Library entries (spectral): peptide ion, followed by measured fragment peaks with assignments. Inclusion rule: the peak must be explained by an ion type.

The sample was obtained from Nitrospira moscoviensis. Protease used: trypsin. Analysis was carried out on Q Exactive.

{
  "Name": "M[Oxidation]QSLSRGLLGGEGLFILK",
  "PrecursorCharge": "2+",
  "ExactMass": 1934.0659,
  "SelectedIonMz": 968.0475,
  "mzs": [147.113,212.104,242.187,244.094,260.197,276.103,300.157,301.115,318.183,363.135,373.281,501.783,520.353,558.802,623.321,642.828,643.325,651.829,708.373,889.463,894.525,933.535,936.045,936.544,938.549,1002.543,1059.563,1181.633,1238.655,1245.620,1302.648,1351.738,1387.743,1415.730,1498.802,1562.796,1611.890],
  "intensities": [96,17,20,16,100,25,7,21,13,9,41,8,30,7,14,14,16,50,16,15,8,9,38,55,14,27,9,9,17,10,21,23,9,28,29,16,16],
  "label": ["y1","b2-CH4SO","y2-H2O","int. GGE","y2","b2","int. EGL","int. GGEG","int. GLF","b3","y3","b9^2","y4","b11^2","b12^2","b13-H2O^2","b13-NH3^2","b13^2","b14^2","b8","y17^2","y9","precursor-CH4SO^2","precursor-CH4SO^2+i","b9-CH4SO","b9","b10","b12-CH4SO","b13-CH4SO","b12","b13","b14-CH4SO","a14","b14","b15-CH4SO","b15","b16-CH4SO"]
}
P(correct): 99%

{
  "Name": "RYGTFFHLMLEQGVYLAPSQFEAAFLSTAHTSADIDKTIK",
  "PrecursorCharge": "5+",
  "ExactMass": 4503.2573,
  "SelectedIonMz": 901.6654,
  "mzs": [313.152,361.244,455.223,460.220,489.341,511.765,527.596,527.930,577.285,589.262,633.827,660.301,698.349,717.460,744.390,762.380,772.379,781.891,790.889,800.936,826.427,831.916,840.423,874.458,909.443,909.994,921.955,945.499,969.493,978.489,990.541,1001.520,1010.031,1014.031,1022.518,1083.555,1091.596,1147.573,1153.564,1228.654,1230.635,1239.639,1266.643,1299.688,1395.693,1400.749,1487.772,1600.850,1747.914],
  "intensities": [14,7,8,7,12,13,4,6,17,9,12,7,19,9,5,20,8,5,100,5,27,5,63,8,9,5,41,11,4,12,11,5,10,9,11,13,10,6,9,9,11,30,8,6,7,6,12,6,6],
  "label": ["int. PSQ","y3","b7^2","int. PSQF","y4","b8^2","b13^3","b13^3+i","b9^2","int. PSQFE","b10^2","int. PSQFEA","b11^2","y6","y14^2","b12^2","b6","b13-H2O^2","b13^2","y15^2","y37^5","b14-NH3^2","b14^2","y16^2","b7","y17^2","b15^2","y18^2","b16-H2O^2","b16^2","y9","y19-NH3^2","y19^2","b17^2","b8","y20^2","y10","y21^2","b9","y11","y23-H2O^2","y23^2","b10","y12","b11","y13","y14","y15","y16"]
}
P(correct): 99%

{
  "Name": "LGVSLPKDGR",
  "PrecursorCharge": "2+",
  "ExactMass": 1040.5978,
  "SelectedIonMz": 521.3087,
  "mzs": [84.082,86.097,88.040,112.087,143.118,158.093,171.113,175.119,226.118,232.141,242.186,244.130,339.203,341.183,357.215,457.256,572.317,685.394,772.428],
  "intensities": [33,100,6,8,11,9,16,37,4,34,4,7,10,3,4,3,43,9,18],
  "label": ["imm K-NH3","imm L/I","imm D","imm R-NH3","a2","y1-NH3","b2","y1","int. GVS-H2O","y2","a3","int. GVS","b4-H2O","int. PKD","b4","y4-H2O","y5","y6","y7"]
}
P(correct): 99%

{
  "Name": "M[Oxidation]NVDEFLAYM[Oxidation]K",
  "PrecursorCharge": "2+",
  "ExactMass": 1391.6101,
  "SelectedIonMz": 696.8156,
  "mzs": [102.056,120.081,129.103,130.087,136.076,147.113,198.088,230.150,245.056,262.086,294.149,297.157,332.197,361.154,392.146,393.214,457.213,459.159,464.252,476.182,505.227,528.249,641.330,788.398,853.441,968.474,1067.538],
  "intensities": [8,100,59,23,28,28,13,9,10,32,18,9,3,18,9,11,15,3,10,4,4,12,4,6,4,11,3],
  "label": ["imm E","imm F","y1-H2O","y1-NH3","imm Y","y1","b2-CH4SO","y2-CH4SO","b2-NH3","b2","y2","b3-CH4SO","int. FLA","b3","int. DEF","y3-CH4SO","y3","b4-NH3","y4-CH4SO","b4","int. DEFL","y4","y5","y6","y7-CH4SO","y8-CH4SO","y9-CH4SO"]
}
P(correct): 99%